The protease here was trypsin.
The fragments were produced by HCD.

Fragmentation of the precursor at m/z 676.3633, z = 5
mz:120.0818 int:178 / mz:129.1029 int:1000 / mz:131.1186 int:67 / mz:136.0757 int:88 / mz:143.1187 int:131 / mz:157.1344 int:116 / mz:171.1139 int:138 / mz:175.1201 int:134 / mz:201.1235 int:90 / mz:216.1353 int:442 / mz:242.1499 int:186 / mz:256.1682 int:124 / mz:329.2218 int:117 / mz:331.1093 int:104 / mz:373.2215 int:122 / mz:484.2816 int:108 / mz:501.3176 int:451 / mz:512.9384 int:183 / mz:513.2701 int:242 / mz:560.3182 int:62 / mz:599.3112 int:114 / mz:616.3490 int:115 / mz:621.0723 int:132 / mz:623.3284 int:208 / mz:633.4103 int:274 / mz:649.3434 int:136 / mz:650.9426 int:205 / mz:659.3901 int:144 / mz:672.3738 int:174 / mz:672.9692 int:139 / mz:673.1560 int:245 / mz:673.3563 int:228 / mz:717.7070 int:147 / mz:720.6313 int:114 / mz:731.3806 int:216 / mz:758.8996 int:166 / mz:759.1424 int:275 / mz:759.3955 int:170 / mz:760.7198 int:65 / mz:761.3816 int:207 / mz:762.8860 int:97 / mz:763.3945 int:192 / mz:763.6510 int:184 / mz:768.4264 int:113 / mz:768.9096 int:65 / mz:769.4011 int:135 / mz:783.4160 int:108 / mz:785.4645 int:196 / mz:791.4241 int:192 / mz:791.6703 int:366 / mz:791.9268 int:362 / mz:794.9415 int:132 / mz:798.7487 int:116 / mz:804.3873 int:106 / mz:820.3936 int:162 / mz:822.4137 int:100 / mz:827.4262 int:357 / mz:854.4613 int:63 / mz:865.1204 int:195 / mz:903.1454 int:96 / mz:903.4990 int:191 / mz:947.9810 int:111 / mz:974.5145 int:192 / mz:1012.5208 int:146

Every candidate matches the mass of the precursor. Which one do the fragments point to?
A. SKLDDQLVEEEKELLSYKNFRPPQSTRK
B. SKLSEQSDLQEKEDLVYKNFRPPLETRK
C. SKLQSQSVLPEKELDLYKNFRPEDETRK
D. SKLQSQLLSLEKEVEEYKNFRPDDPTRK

SKLQSQLLSLEKEVEEYKNFRPDDPTRK, labeled D. Matching the b and y ions to the spectrum gives 2 for A, 3 for B, 6 for C and 16 for D.

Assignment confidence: 0.99
Fragment matches: 501.3176: y4, 616.3490: y5, 731.3806: y6, 623.3284: y10^2+, 768.9096: y12^2+, 512.9384: y12^3+, 717.7070: y17^3+, 760.7198: y18^3+, 827.4262: y20^3+, 865.1204: y21^3+, 974.5145: y24^3+, 216.1353: b2, 329.2218: b3, 672.3738: b6, 785.4645: b7, 798.7487: b20^3+, 129.1029: y1-18, 599.3112: y5-17, 768.4264: b7-17, 484.2816: b9-18^2+, 672.9692: parent-17^5+, 120.0818: imm. F, 136.0757: imm. Y, 513.2701: y12^3+ iso1